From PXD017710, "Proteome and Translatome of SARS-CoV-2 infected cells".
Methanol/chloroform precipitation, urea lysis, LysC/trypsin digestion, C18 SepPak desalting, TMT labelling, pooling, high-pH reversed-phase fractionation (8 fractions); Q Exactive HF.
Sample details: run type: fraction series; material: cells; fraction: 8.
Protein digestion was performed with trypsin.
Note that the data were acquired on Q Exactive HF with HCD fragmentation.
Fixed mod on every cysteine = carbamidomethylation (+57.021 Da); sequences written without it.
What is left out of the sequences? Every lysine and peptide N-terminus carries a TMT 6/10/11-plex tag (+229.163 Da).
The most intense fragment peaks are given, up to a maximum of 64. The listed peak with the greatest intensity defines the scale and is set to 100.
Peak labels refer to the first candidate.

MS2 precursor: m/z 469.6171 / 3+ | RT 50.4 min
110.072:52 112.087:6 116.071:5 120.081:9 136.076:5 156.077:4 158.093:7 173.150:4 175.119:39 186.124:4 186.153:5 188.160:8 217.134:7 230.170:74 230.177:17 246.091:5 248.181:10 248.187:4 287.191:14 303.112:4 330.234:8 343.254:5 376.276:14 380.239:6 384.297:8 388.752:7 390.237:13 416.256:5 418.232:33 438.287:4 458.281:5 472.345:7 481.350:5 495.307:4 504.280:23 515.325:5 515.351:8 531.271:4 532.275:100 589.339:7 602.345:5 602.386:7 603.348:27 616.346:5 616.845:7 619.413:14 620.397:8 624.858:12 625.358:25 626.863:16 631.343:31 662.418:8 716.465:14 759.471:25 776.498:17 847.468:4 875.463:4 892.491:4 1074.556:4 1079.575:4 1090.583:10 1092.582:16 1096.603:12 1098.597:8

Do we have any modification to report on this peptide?
No modification to report.

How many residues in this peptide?
A total of 8 residues.

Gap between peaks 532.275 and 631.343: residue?
Spacing 99.068 -> valine (V), residue mass 99.068.

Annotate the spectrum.
112.087 = imm R-NH3 | 120.081 = imm F | 158.093 = y1-NH3 | 175.119 = y1 | 230.170 = tag ion | 246.091 = internal MN | 287.191 = b1 | 380.239 = y4-NH3²⁺ | 388.752 = y4²⁺ | 390.237 = a2 | 418.232 = b2 | 438.287 = y5²⁺ | 495.307 = y6²⁺ | 504.280 = a3 | 515.351 = y2-NH3 | 532.275 = b3 | 602.386 = internal PFK | 603.348 = a4 | 631.343 = b4 | 662.418 = y3-NH3 | 759.471 = y4-NH3 | 776.498 = y4 | 847.468 = a6 | 875.463 = b6

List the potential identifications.
GMNVPFKR, 0.99

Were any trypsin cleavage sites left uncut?
Missed after K7; count 1.

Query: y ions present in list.
y1, y4, y5 and y6.

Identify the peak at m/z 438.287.
That peak, m/z 438.287, is y5²⁺: the last 5 residues (VPFKR), charge 2+.